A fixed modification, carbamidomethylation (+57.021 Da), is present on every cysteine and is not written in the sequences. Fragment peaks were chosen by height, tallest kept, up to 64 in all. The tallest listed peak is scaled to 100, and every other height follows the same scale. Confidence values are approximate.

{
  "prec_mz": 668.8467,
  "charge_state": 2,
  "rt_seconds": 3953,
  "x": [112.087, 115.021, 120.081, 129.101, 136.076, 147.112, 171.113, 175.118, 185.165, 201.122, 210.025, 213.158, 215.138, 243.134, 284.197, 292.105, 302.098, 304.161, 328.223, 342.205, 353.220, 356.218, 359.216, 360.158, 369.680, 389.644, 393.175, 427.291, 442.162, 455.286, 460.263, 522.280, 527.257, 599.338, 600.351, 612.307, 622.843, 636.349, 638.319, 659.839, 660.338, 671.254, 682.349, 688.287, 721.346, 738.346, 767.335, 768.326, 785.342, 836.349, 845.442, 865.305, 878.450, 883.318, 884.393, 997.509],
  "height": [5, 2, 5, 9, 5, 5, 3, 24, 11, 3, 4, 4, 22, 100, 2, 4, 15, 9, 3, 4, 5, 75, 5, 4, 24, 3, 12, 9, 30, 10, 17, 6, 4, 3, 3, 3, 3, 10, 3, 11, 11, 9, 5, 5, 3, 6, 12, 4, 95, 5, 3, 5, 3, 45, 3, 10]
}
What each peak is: immonium R-NH3 (112.087), immonium Y (136.076), b2 (171.113), y1 (175.118), b3 (284.197), y2 (304.161), b4-H2O (353.220), y5(2+) (369.680), y3 (460.263), y8(2+) (527.257), b6 (599.338), y10(2+) (612.307), precursor-H2O(2+) (659.839), precursor-NH3(2+) (660.338), y5 (738.346), y6-NH3 (836.349)
Hits:
1. LGLSLDYDRER (0.99)
Monoisotopic mass: 1335.6783 Da
Precursor error: +0.4 ppm
Order not shown by the fragments: S4-D6, Y7-D8

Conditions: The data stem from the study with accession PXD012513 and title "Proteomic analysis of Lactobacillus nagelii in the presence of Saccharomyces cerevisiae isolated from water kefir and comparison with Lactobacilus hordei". Proteins were cut into peptides with trypsin. Acquisition: HCD on Q Exactive HF.